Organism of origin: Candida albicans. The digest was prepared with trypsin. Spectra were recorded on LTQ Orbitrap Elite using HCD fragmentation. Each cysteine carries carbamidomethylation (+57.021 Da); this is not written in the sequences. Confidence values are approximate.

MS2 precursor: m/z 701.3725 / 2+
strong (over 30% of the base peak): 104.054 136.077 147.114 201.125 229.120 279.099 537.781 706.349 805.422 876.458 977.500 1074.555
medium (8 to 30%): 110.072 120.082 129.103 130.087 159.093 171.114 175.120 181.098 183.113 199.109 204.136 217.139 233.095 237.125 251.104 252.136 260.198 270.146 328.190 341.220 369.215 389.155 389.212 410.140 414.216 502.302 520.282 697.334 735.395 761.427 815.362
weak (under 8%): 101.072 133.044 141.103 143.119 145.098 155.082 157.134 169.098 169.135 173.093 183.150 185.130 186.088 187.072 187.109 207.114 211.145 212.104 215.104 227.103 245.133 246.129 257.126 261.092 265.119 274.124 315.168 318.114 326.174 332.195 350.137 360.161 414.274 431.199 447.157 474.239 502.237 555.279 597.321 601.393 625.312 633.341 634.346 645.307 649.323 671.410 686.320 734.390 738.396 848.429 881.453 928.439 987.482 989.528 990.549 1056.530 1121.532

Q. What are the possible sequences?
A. IDVPTAVGEMELK
Confidence in the match: 0.99
Alternatives: n/a

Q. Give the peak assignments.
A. {"104.054": "immonium M", "129.103": "y1-H2O", "130.087": "y1-NH3", "143.119": "internal-AV-CO", "145.098": "internal-TA-CO", "147.114": "y1", "155.082": "internal-TA-H2O", "171.114": "internal-AV", "173.093": "internal-TA", "181.098": "internal-PT-H2O", "187.072": "internal-GE", "187.109": "internal-DV-CO", "199.109": "internal-PT", "201.125": "a2", "215.104": "internal-DV", "229.120": "b2", "233.095": "internal-EM-CO", "252.136": "internal-PTA-H2O", "260.198": "y2", "261.092": "internal-EM", "270.146": "internal-PTA", "318.114": "internal-GEM", "328.190": "b3", "369.215": "internal-VPTA", "447.157": "internal-GEME", "520.282": "y4", "537.781": "y10^2", "555.279": "internal-PTAVGE", "597.321": "b6", "649.323": "y5", "706.349": "y6", "805.422": "y7", "876.458": "y8", "977.500": "y9", "1074.555": "y10"}
Likely interfering peptide: YDMLAATMLGQGK, charge 2, m/z 699.85; its peaks: y2 204.136, b2 279.099, y3 332.195, b3 410.140, y5 502.302, y6 633.341, y7 734.390